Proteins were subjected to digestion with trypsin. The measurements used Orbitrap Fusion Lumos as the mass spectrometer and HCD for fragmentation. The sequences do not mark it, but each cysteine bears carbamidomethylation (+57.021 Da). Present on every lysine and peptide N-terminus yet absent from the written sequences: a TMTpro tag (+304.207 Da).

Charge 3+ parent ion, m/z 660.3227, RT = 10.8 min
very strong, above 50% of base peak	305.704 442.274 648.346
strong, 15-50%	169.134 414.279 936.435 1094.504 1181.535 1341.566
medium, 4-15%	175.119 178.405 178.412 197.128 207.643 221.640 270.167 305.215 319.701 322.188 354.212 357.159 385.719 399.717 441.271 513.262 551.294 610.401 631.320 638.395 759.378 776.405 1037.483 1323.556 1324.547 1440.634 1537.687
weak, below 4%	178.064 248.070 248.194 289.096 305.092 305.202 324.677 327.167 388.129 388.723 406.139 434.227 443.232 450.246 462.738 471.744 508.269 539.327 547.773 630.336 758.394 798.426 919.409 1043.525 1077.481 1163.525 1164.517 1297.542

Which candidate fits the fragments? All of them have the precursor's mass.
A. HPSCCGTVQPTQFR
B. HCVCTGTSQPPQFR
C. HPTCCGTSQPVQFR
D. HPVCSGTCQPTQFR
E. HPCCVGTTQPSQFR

Answer: D
The matched b and y ions number 13 for A, 6 for B, 9 for C, 25 for D and 9 for E.

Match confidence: almost certain
Explained peaks: 175.119 y1+; 322.188 y2+; 450.246 y3+; 551.294 y4+; 648.346 y5+; 324.677 y5++; 776.405 y6+; 936.435 y7+; 1037.483 y8+; 1094.504 y9+; 1181.535 y10+; 1341.566 y11+; 1440.634 y12+; 1537.687 y13+; 442.274 b1+; 221.640 b1++; 539.327 b2+; 270.167 b2++; 638.395 b3+; 319.701 b3++; 798.426 b4+; 399.717 b4++; 443.232 b5++; 471.744 b6++; 1043.525 b7+; 630.336 y5-H2O+; 631.320 y5-NH3+; 758.394 y6-H2O+; 759.378 y6-NH3+; 919.409 y7-NH3+; 1077.481 y9-NH3+; 1163.525 y10-H2O+; 1164.517 y10-NH3+; 1323.556 y11-H2O+; 1324.547 y11-NH3+; 434.227 b5-H2O++; 462.738 b6-H2O++; 513.262 b7-H2O++; 414.279 a1+; 610.401 a3+; 169.134 internal-PV-CO; 197.128 internal-PV; 248.070 internal-CS; 289.096 internal-CQ; 305.092 internal-CSG; 327.167 internal-QPT; 357.159 internal-PVC; 406.139 internal-CSGT; 305.215 intact tag